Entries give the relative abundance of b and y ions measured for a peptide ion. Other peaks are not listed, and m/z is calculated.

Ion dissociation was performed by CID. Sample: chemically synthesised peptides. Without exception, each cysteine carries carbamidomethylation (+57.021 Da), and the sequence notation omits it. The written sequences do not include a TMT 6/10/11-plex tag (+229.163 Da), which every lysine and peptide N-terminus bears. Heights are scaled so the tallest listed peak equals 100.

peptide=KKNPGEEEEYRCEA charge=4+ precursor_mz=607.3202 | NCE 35
294.22	2	b(1)++
315.57	7	b(2)+++
353.58	39	b(3)+++
379.13	2	y(3)
385.93	6	b(4)+++
404.94	26	b(5)+++
447.95	69	b(6)+++
472.85	5	b(2)++
490.97	64	b(7)+++
529.87	41	b(3)++
533.98	68	b(8)+++
535.23	7	y(4)
543.21	1	y(8)++
577.00	100	b(9)+++
578.39	41	b(4)++
587.43	4	b(1)
631.35	12	b(10)+++
671.43	29	b(6)++
683.38	12	b(11)+++
684.77	7	y(11)++
698.29	40	y(5)
735.95	14	b(7)++
736.73	5	b(12)+++
779.74	18	b(13)+++
800.47	13	b(8)++
827.34	18	y(6)
864.99	13	b(9)++
920.42	5	y(13)++
946.52	1	b(10)++
956.38	14	y(7)
1058.73	4	b(3)
1085.42	11	y(8)
1214.46	4	y(9)
1271.48	2	y(10)
1368.54	5	y(11)

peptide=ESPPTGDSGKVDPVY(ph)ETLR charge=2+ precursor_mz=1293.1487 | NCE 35
446.24	6	b(2)
518.29	1	y(4)
543.30	2	b(3)
741.40	2	b(5)
761.32	1	y(5)
798.42	1	b(6)
814.93	3	b(12)++
836.93	2	y(12)++
860.39	7	y(6)
912.99	4	b(14)++
913.45	52	b(7)
957.44	100	y(7)
973.48	2	y(15)++
1000.48	5	b(8)
1022.00	17	y(16)++
1057.50	1	b(9)
1070.53	15	y(17)++
1072.47	11	y(8)
1114.05	5	y(18)++
1149.55	1	b(17)++
1171.54	4	y(9)
1206.09	4	b(18)++
1414.76	5	b(10)
1513.83	13	b(11)
1528.80	1	y(10)
1585.82	3	y(11)
1628.85	85	b(12)
1672.85	35	y(12)
1824.97	1	b(14)
1844.90	2	y(14)

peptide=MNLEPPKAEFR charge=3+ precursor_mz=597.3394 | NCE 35
175.12	1	y(1)
322.19	28	y(2)
361.21	2	b(1)
475.25	4	b(2)
488.79	1	y(6)++
537.32	100	y(7)++
588.34	6	b(3)
634.88	3	b(7)++
658.38	3	y(9)++
670.39	6	b(8)++
715.40	6	y(10)++
717.38	42	b(4)
734.92	45	b(9)++
808.45	6	b(10)++
1073.63	3	y(7)

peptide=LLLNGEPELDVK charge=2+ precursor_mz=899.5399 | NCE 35
343.25	26	b(1)
376.28	21	y(1)
456.34	37	b(2)
475.34	91	y(2)
569.42	30	b(3)
590.37	12	y(3)
683.47	28	b(4)
703.46	17	y(4)
740.49	15	b(5)
832.50	3	y(5)
869.53	91	b(6)
929.55	100	y(6)
966.58	2	b(7)
1058.59	6	y(7)
1095.62	14	b(8)
1115.61	27	y(8)
1208.71	8	b(9)
1229.66	31	y(9)
1323.74	63	b(10)
1342.74	21	y(10)
1422.80	10	b(11)
1455.83	14	y(11)

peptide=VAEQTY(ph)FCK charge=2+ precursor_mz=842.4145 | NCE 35
329.24	66	b(1)
376.28	54	y(1)
400.28	47	b(2)
529.32	100	b(3)
536.31	31	y(2)
657.38	60	b(4)
678.30	8	y(8)++
683.37	63	y(3)
758.42	36	b(5)
926.40	37	y(4)
1001.45	22	b(6)
1027.45	66	y(5)
1148.52	23	b(7)
1155.51	1	y(6)
1284.55	14	y(7)
1308.55	34	b(8)
1355.59	95	y(8)

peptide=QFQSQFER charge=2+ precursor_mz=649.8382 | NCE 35
304.16	4	y(2)
358.23	46	b(1)
451.23	10	y(3)
505.30	30	b(2)
579.29	8	y(4)
633.36	58	b(3)
666.32	22	y(5)
720.39	23	b(4)
794.38	25	y(6)
848.45	77	b(5)
941.45	100	y(7)
995.51	38	b(6)
1124.56	98	b(7)

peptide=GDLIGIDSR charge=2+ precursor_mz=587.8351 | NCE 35
245.63	3	y(4)++
262.15	65	y(2)
402.22	14	b(2)
515.30	4	b(3)
547.28	2	y(5)
628.39	8	b(4)
660.37	2	y(6)
685.41	4	b(5)
773.45	14	y(7)
798.49	5	b(6)
913.52	100	b(7)
1000.55	2	b(8)